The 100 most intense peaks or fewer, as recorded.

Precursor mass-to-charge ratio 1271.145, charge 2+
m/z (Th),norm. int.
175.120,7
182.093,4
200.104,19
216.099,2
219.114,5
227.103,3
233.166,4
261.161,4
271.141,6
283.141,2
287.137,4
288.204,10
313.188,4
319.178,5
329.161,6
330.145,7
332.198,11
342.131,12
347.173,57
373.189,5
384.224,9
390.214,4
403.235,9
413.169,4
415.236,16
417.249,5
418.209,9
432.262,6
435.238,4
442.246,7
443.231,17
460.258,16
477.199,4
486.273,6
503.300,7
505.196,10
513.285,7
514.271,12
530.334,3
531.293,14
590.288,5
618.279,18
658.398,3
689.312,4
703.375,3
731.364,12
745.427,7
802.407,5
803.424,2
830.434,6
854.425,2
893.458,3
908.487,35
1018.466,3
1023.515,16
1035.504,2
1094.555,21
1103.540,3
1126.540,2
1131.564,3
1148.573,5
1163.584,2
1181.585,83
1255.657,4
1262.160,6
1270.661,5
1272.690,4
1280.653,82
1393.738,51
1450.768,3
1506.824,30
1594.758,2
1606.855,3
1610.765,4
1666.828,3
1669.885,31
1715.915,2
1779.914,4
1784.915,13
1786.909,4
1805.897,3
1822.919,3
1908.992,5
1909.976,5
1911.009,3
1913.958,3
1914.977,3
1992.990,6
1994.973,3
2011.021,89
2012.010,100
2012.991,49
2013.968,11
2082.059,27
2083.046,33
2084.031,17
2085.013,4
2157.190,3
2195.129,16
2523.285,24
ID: QAFIAPEDYLIVSADYSQIELR
Est. probability: 0.99
Next best: nothing close
Molecular formula: C116H177N27O37 | Bonds covered: 20 of 21 | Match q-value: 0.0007 | Neutral mass: 2540.275 Da | Order taken from the database: Q1-A2
Peaks accounted for:
- y1, 175.120
- b2-H2O, 182.093
- b2, 200.104
- internal SQ, 216.099
- internal AF, 219.114
- internal PE, 227.103
- internal FI-CO, 233.166
- internal FI, 261.161
- y2, 288.204
- a3, 319.178
- b3-H2O, 329.161
- b3-NH3, 330.145
- internal AFI, 332.198
- internal PED, 342.131
- b3, 347.173
- internal AFIA, 403.235
- internal APED, 413.169
- y3, 417.249
- a4, 432.262
- b4-H2O, 442.246
- b4-NH3, 443.231
- b4, 460.258
- a5, 503.300
- internal PEDY, 505.196
- b5-H2O, 513.285
- b5-NH3, 514.271
- y4, 530.334
- b5, 531.293
- internal PEDYL, 618.279
- y5, 658.398
- internal PEDYLI, 731.364
- y6, 745.427
- y7, 908.487
- y8, 1023.515
- y9, 1094.555
- b10, 1148.573
- y10-H2O, 1163.584
- y10, 1181.585
- y11, 1280.653
- y12, 1393.738
- y13, 1506.824
- y14, 1669.885
- y15, 1784.915
- y16, 1913.958
- y16 iso1, 1914.977
- y17-H2O, 1992.990
- y17, 2011.021
- y17 iso1, 2012.010
- y18, 2082.059
- y18 iso1, 2083.046
- y19, 2195.129

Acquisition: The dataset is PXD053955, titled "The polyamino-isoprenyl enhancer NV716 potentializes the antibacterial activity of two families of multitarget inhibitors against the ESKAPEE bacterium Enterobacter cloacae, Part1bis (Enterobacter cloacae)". The sample comes from Enterobacter cloacae. The sample: strain: ATCC 23355; material: cell lysate; extract: streptavidin enrichment of click-labelled proteins. The protease used was trypsin. Spectrometer: Q Exactive Plus. Fragment peaks have been charge-reduced to 1+ wherever their charge could be determined.